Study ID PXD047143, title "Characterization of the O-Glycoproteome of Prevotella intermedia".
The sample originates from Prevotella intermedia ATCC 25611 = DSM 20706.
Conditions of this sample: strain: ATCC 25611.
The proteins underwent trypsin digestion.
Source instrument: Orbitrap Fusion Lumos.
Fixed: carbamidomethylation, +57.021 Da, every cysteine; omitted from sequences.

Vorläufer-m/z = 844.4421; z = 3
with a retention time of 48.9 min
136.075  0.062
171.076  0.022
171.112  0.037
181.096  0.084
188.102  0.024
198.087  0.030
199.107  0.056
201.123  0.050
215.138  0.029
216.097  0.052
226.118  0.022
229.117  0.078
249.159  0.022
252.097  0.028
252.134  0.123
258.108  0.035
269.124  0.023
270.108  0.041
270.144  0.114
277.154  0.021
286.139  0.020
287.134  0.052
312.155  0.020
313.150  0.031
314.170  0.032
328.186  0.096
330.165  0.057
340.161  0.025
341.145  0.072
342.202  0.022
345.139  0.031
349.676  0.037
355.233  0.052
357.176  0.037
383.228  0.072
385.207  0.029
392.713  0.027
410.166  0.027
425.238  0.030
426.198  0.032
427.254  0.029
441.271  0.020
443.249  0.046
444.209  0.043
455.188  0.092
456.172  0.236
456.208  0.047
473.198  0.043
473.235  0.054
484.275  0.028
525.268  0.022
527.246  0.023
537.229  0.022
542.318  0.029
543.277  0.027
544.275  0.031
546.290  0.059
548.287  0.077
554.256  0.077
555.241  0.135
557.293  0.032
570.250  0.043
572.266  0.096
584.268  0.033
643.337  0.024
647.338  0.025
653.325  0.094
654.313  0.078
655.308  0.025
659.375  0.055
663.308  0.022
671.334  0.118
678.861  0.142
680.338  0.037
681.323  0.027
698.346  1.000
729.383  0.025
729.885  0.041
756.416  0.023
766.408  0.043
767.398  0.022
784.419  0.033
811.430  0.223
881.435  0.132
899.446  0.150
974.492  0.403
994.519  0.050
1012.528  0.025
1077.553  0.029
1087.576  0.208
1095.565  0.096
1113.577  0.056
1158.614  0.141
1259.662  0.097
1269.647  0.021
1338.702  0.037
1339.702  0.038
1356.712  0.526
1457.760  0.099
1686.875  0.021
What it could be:
1. QSAADVVLDITPTAIYLPQMGGE(+14.02)K	35%
Neutral mass: 2530.304 Da
Labelled peaks: 663.31 = y6, 1087.58 = y20(2+), 1158.61 = y22(2+), 216.10 = b2, 287.13 = b3, 473.20 = b5, 572.27 = b6, 671.33 = b7, 784.42 = b8, 899.45 = b9, 1012.53 = b10, 1113.58 = b11, 330.17 = y3-NH3, 198.09 = b2-H2O, 269.12 = b3-H2O, 270.11 = b3-NH3, 340.16 = b4-H2O, 341.15 = b4-NH3, 455.19 = b5-H2O, 456.17 = b5-NH3, 554.26 = b6-H2O, 555.24 = b6-NH3, 653.33 = b7-H2O, 654.31 = b7-NH3, 766.41 = b8-H2O, 767.40 = b8-NH3, 881.44 = b9-H2O, 994.52 = b10-H2O, 1095.57 = b11-H2O, 188.10 = a2, 544.28 = a6, 643.34 = a7, 252.13 = int PTA-H2O, 258.11 = int AAD, 270.14 = int PTA, 286.14 = int ADV, 314.17 = int DVV, 328.19 = int VLD, 342.20 = int LDI, 345.14 = int SAAD, 357.18 = int AADV, 383.23 = int PTAI, 385.21 = int ADVV, 427.25 = int DVVL, 441.27 = int VLDI, 443.25 = int LDIT, 546.29 = int PTAIY, 659.38 = int PTAIYL, 136.08 = imm Y